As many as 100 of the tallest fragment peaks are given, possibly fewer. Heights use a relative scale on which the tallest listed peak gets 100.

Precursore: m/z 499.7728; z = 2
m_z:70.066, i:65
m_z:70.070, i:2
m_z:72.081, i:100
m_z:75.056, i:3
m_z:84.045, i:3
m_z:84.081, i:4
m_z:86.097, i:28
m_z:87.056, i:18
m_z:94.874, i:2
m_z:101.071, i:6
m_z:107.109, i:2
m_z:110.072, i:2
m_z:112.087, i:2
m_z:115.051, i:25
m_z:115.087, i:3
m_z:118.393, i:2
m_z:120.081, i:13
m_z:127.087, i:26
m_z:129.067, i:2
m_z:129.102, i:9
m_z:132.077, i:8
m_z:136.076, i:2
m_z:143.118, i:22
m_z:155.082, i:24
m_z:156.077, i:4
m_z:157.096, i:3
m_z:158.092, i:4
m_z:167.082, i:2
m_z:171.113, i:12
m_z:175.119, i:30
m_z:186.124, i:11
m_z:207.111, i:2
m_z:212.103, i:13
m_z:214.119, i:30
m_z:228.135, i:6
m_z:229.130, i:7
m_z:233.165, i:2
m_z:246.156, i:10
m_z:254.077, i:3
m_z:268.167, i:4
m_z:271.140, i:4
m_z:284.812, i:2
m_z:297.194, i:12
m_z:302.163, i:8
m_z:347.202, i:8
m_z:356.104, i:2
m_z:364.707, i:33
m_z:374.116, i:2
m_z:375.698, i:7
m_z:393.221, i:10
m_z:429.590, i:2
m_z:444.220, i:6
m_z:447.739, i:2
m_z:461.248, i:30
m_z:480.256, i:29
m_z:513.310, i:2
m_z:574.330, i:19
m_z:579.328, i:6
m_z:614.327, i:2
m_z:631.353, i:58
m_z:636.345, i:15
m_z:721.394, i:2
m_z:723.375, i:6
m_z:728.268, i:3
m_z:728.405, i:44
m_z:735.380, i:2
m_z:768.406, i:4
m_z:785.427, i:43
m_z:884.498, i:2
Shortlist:
  (+43.01)-AVGPGLNTAR (0.85)
Mods: carbamylation on the N-terminus
Formula: C41H71N15O14
Precursor error: +0.6 ppm
Bonds covered: 9 of 9
Observed mass: 997.531 Da
Stretches of unproven order: none
Matched peaks: 72.08 -> immonium V, 70.07 -> immonium P, 631.35 -> y6, 728.41 -> y7, 785.43 -> y8, 364.71 -> y7(2+), 175.12 -> y1, 214.12 -> b2, 461.25 -> y4, 86.10 -> immonium L/I, 127.09 -> internal GP-CO, 115.05 -> b1, 155.08 -> internal GP, 143.12 -> internal GL-CO, 574.33 -> y5, 87.06 -> a1, 212.10 -> internal GPG, 171.11 -> internal GL, 186.12 -> a2, 393.22 -> y8(2+), 246.16 -> y2, 129.10 -> internal VG-CO, 347.20 -> y3, 229.13 -> y2-NH3, 444.22 -> y4-NH3, 228.14 -> internal LN, 158.09 -> y1-NH3, 768.41 -> y8-NH3, 268.17 -> internal PGL, 271.14 -> b3, 157.10 -> internal VG, 614.33 -> y6-NH3, 884.50 -> y9, 735.38 -> b8-H2O, 112.09 -> immonium R-NH3

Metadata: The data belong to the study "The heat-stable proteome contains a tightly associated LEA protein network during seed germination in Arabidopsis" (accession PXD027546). The sample was taken from Arabidopsis thaliana. The sample: strain: Col-0; genotype: wild type; extract: heat-stable protein fraction. Cleavage enzyme: trypsin. Instrument: Q Exactive HF, HCD.